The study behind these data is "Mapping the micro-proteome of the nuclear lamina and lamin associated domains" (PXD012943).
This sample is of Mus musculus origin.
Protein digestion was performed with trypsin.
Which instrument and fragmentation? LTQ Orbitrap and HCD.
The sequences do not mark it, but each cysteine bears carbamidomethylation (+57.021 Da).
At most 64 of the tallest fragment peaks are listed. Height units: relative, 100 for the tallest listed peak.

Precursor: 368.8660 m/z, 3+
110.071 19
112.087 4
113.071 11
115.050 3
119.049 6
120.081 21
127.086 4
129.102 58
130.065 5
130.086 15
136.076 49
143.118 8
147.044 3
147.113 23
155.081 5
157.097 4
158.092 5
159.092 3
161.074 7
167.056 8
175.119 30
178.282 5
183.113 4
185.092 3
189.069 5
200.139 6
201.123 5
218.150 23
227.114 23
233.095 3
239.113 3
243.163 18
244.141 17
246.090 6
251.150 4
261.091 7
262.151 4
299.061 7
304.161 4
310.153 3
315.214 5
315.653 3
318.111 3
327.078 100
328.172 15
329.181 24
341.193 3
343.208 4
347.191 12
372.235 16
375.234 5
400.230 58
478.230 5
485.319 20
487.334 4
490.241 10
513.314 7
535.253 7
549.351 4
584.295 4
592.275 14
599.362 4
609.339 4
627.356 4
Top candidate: SRVGLGGMEAK
Reliability: confident, 99%
Monoisotopic mass: 1103.5757 Da
Precursor mass error: +0.4 ppm
Explained intensity: 47%
Cleavages seen: 9 of 10
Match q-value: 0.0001
Protein: Delta-1-pyrroline-5-carboxylate synthase (Aldh18a1, Q9Z110)
Position in protein: 301-311
Protein's organism: Mus musculus
Residues the ladder does not order: S1-R2
Ions assigned: 147.113 [y1], 218.150 [y2], 347.191 [y3], 478.230 [y4], 535.253 [y5], 592.275 [y6], 244.141 [b2], 343.208 [b3], 400.230 [b4], 513.314 [b5], 627.356 [b7], 129.102 [y1-H2O], 130.086 [y1-NH3], 200.139 [y2-H2O], 201.123 [y2-NH3], 329.181 [y3-H2O], 227.114 [b2-NH3], 609.339 [b7-H2O], 315.214 [a3], 372.235 [a4], 485.319 [a5], 599.362 [a7], 246.090 [internal GGM], 318.111 [internal GME], 112.087 [immonium R-NH3]